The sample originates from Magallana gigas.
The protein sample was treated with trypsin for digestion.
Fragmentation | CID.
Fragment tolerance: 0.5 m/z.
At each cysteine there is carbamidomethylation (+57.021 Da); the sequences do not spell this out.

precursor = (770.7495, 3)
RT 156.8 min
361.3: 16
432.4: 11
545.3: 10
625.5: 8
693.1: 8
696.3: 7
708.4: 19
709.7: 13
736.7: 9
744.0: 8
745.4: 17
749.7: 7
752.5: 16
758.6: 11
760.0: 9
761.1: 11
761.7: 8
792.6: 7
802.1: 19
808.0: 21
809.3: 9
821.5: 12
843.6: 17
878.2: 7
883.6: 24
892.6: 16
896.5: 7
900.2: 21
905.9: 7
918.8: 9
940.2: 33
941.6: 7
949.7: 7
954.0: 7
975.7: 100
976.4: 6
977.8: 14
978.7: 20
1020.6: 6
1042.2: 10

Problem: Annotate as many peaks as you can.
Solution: 361.3 (y2), 432.4 (y3), 545.3 (y4), 708.4 (y5), 821.5 (y6), 892.6 (y7), 1020.6 (y8), 808.0 (y13 2+), 843.6 (y14 2+), 900.2 (y15 2+), 949.7 (y16 2+), 1042.2 (y19 2+), 625.5 (b8), 745.4 (b16 2+), 802.1 (b17 2+), 883.6 (b18 2+), 940.2 (b19 2+), 975.7 (b20 2+), 736.7 (b16-H2O 2+)

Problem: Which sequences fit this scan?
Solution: GVAGAGVLAGFDKFQALYIAWR
Certainty: secure, 99%